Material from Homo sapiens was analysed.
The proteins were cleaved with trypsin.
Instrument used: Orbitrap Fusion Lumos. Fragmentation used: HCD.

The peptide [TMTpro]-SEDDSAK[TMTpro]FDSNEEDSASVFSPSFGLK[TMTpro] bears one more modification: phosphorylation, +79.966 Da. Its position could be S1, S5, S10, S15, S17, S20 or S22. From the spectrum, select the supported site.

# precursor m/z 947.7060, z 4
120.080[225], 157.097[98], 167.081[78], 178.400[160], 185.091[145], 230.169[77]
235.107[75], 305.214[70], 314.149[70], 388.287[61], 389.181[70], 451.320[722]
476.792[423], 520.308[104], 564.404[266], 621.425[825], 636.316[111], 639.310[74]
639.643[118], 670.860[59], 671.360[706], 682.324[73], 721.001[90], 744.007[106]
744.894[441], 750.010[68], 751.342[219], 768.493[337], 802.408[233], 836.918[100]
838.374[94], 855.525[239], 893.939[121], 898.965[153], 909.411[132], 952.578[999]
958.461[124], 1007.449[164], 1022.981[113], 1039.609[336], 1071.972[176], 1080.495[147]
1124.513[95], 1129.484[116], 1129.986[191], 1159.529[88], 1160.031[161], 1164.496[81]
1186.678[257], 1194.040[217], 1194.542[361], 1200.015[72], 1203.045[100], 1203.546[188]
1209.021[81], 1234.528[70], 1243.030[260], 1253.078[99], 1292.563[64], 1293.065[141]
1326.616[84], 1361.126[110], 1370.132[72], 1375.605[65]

Evidence: b7 2+ at 671.360, b8 2+ at 744.894 and b9 2+ at 802.408. Fits S10. Does not fit S5. Compatible with b12 2+ at 1007.449, b13 2+ at 1071.972 and b14 2+ at 1129.484: S10. Not compatible: S15. S10, not S17, is consistent with b12 2+ at 1007.449, b13 2+ at 1071.972 and b14 2+ at 1129.484. Site = S10; peptide = [TMTpro]-SEDDSAK[TMTpro]FDS[Phospho]NEEDSASVFSPSFGLK[TMTpro].

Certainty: secure, 99%
Peak identities: Imm-F = 120.08; SP-CO internal = 157.10; SP-H2O internal = 167.08; SP internal = 185.09; FS internal = 235.11; tag ion = 305.21; PSFG internal = 389.18; y1 = 451.32; y6 2+ = 476.79; y7 2+ = 520.31; y2 = 564.40; y3 = 621.43; b3 = 636.32; b7 2+ = 671.36; b8 2+ = 744.89; b4 = 751.34; y4 = 768.49; b9 2+ = 802.41; b10-H3PO4 2+ = 836.92; b5 = 838.37; y5 = 855.53; b11-H3PO4 2+ = 893.94; b6 = 909.41; y6 = 952.58; b12-H3PO4 2+ = 958.46; b12 2+ = 1007.45; b13-H3PO4 2+ = 1022.98; y7 = 1039.61; b13 2+ = 1071.97; b14-H3PO4 2+ = 1080.50; b14 2+ = 1129.48; b14 2+ M+1 = 1129.99; b16-H3PO4 2+ = 1159.53; b16-H3PO4 2+ M+1 = 1160.03; b15-NH3 2+ = 1164.50; y8 = 1186.68; b16-NH3 2+ = 1200.02; b17-H3PO4 2+ = 1203.05; b17-H3PO4 2+ M+1 = 1203.55; b17-H2O 2+ = 1243.03; b18-H2O 2+ = 1292.56; b18-NH3 2+ = 1293.07